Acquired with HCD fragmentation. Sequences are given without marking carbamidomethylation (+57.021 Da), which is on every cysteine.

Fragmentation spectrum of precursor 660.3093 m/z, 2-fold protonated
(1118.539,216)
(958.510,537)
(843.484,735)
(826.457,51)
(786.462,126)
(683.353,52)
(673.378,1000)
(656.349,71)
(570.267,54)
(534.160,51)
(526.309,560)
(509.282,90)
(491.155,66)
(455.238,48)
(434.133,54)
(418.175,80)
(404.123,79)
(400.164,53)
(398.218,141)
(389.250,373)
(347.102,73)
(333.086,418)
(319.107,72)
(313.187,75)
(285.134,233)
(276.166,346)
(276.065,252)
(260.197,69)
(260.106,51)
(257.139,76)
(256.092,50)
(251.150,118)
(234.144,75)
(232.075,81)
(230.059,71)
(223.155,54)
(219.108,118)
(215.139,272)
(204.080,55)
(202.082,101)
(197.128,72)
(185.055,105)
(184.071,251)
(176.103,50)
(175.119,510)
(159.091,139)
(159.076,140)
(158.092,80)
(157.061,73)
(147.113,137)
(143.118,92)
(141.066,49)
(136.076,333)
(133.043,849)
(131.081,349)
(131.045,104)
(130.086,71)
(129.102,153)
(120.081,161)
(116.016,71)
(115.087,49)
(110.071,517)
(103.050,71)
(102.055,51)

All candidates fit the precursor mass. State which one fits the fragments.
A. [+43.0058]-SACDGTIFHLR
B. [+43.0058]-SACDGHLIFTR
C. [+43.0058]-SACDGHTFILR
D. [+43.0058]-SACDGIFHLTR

Best fit: D
Counting the matched b and y ions gives 8 for A, 9 for B, 8 for C and 12 for D.

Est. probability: 99%
Ion assignments: y1 = 175.119; y2 = 276.166; y3 = 389.250; y4 = 526.309; y5 = 673.378; y6 = 786.462; y7 = 843.484; y8 = 958.510; y9 = 1118.539; b1 = 131.045; b2 = 202.082; b5 = 534.160; y1-NH3 = 158.092; y4-NH3 = 509.282; y5-NH3 = 656.349; y7-NH3 = 826.457; b2-H2O = 184.071; a1 = 103.050; int LT-H2O = 197.128; int AC-CO = 204.080; int LT = 215.139; int HL-CO = 223.155; int AC = 232.075; int HL = 251.150; int FH-CO = 257.139; int CD = 276.065; int FH = 285.134; int CDG = 333.086; int ACD = 347.102; int IFH = 398.218; int ACDG = 404.123; int GIFH = 455.238; immonium H = 110.071; immonium F = 120.081; immonium C(cam) = 133.043